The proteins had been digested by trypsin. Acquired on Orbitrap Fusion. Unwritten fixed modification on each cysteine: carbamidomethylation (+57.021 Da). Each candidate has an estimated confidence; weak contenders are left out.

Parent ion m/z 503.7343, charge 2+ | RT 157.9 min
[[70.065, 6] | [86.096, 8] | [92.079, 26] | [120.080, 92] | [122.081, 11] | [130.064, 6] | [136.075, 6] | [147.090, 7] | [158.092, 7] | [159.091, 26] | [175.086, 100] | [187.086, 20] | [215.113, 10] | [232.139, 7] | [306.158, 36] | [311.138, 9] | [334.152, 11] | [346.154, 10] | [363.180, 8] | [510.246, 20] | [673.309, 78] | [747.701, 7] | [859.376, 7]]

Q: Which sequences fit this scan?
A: FWYFMGR
Confidence: 99%

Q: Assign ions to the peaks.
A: 120.080 = immonium F, 673.309 = y5, 306.158 = a2, 159.091 = immonium W, 510.246 = y4, 334.152 = b2, 346.154 = y3-NH3, 215.113 = y2-NH3, 311.138 = int YF, 363.180 = y3, 158.092 = y1-NH3, 859.376 = y6, 232.139 = y2, 136.075 = immonium Y